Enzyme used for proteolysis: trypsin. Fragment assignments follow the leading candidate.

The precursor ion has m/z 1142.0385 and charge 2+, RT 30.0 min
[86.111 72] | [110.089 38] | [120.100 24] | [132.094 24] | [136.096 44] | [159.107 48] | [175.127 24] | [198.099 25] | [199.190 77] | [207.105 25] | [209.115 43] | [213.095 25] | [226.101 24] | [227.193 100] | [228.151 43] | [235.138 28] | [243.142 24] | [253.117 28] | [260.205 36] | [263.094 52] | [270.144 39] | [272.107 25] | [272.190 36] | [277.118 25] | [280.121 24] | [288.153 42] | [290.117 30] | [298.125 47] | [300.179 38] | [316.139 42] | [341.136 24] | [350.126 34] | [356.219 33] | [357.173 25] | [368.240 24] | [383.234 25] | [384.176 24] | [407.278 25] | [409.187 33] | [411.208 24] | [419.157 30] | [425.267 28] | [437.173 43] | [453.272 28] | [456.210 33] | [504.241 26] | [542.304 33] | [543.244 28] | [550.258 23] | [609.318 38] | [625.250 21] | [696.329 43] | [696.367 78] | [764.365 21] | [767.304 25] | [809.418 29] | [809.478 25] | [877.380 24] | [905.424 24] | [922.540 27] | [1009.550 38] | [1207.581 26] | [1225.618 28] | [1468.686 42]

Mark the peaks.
[(260.205, "y(2) +LK"), (407.278, "y(3) +F"), (609.318, "y(5) +SD"), (696.367, "y(6) +S"), (809.418, "y(7) +I"), (922.540, "y(8) +L"), (1009.550, "y(9) +S"), (356.219, "b(3) +LLE"), (542.304, "b(4) +W"), (199.190, "a(2)")]

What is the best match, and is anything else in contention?
1. LLEWLNNEM[Oxidation]DSLISSDFLK: 0.99

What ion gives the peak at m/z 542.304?
Identity of m/z 542.304: b(4) - the first 4 residues (LLEW), charge 1+.

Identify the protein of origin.
Amino acid binding protein (cjaA, Q9RNF9, Helicobacter pylori), residues 246 to 264 (not unique: other genes encoding it, 6).

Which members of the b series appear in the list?
b3 and b4.